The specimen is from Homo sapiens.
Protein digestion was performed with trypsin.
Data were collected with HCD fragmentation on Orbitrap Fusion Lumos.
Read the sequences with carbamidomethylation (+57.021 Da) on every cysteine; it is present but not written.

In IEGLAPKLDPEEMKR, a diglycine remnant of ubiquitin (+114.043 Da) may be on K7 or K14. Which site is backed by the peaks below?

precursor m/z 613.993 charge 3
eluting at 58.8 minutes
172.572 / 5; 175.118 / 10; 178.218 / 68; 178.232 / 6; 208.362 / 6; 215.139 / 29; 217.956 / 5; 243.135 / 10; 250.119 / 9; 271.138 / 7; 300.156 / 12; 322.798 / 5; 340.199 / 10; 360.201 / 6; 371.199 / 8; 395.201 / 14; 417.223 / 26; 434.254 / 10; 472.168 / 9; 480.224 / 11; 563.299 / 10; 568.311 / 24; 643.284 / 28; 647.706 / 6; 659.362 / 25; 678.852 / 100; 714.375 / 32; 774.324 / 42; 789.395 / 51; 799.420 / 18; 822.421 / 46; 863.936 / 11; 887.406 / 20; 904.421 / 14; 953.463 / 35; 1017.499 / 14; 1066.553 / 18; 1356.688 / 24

The peptide is IEGLAPK(gg)LDPEEMKR, with the modification on K7. y6^2+ at 395.201, y6 at 789.395 and y7 at 904.421 can be explained by K7 but not by K14.

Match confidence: 99%
Assignments: 678.852: y10^2+; 789.395: y6; 714.375: y11^2+; 215.139: a2; 417.223: y3-NH3; 568.311: int. PK(gg)LD; 1356.688: y10; 887.406: y7-NH3; 799.420: y13^2+; 904.421: y7; 395.201: y6^2+; 1017.499: y8; 300.156: b3; 863.936: y14^2+; 340.199: int. PK(gg); 243.135: b2; 563.299: y4; 434.254: y3; 175.118: y1